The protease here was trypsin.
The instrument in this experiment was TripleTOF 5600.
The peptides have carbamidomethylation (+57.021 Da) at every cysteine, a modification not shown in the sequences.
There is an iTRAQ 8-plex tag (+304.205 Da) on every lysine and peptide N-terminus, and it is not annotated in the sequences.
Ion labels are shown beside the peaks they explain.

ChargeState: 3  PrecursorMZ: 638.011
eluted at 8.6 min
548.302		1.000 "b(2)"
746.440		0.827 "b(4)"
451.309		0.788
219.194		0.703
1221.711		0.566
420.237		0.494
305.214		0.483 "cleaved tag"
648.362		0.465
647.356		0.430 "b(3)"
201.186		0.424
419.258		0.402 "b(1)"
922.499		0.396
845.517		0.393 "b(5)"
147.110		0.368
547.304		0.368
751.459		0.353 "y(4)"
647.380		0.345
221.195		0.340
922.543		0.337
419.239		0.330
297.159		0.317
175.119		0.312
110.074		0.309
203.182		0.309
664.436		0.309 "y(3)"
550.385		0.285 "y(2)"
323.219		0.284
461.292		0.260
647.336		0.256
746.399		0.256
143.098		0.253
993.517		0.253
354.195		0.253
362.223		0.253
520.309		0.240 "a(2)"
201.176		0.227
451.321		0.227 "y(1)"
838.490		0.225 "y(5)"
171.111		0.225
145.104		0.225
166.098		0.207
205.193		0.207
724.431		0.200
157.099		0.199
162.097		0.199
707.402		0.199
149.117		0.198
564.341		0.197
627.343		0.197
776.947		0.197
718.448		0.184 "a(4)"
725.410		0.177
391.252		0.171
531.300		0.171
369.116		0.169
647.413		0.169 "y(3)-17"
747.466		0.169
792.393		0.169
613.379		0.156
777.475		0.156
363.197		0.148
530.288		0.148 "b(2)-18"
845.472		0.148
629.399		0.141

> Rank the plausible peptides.
NEVVVDNSSNVK
P(correct): 99%

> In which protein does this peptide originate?
Photolyase/cryptochrome alpha/beta domain-containing protein (Ahy_A09g043435, A0A445BIA0), residues 501 to 512 (not unique: other genes encoding it, 2).

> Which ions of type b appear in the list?
b1, b2, b3, b4 and b5.

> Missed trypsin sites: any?
There are none.